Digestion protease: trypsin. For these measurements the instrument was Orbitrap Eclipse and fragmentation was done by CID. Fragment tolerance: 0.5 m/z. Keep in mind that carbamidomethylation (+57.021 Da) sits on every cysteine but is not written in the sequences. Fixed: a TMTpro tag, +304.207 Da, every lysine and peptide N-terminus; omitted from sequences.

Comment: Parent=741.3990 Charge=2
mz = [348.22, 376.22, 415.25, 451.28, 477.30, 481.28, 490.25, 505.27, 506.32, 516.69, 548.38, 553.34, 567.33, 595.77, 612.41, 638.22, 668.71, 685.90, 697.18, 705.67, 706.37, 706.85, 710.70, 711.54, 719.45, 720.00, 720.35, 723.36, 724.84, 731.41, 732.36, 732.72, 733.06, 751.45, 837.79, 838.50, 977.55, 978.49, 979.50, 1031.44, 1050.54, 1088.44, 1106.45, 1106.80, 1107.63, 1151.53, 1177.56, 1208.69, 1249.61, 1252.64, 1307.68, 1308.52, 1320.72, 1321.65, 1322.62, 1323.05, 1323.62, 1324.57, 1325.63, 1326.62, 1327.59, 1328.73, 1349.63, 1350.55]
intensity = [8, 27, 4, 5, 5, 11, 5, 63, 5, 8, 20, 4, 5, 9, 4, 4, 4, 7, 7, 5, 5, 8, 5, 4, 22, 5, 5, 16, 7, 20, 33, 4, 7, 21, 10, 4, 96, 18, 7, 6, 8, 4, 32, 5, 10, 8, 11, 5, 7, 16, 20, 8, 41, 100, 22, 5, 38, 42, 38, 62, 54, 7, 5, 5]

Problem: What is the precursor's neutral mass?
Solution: The value is 1480.783 Da, the product of (m/z − 1.00728) and 2.

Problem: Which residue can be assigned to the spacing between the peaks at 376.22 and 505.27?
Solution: Taking the difference yields 129.05, in agreement with glutamate (E), residue mass 129.04.

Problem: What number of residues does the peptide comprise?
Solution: The peptide has 11 residues.

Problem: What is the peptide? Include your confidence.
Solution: AEPEFTATGVR (firm, 99%)

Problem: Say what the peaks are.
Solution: a1 at 348.22, b1 at 376.22, y4-NH3 at 415.25, a2 at 477.30, b2 at 505.27, b2 13C at 506.32, b4 at 731.41, precursor-H2O²⁺ at 732.36, y7 at 751.45, y9 at 977.55, y9 13C at 978.49, b6 at 979.50, b7 at 1050.54, y10-H2O at 1088.44, y10 at 1106.45, b8 at 1151.53, b9 at 1208.69, b10 at 1307.68, b10 13C at 1308.52

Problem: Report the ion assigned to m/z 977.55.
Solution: The peak at m/z 977.55 is assigned to y9, which represents the last 9 residues (PEFTATGVR), charge 1+.

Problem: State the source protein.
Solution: Uncharacterized protein (KY5_0846, A0A291Q316), residues 2 to 12.

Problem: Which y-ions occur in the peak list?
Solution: y7, y9 and y10.

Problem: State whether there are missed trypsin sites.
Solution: Zero missed sites.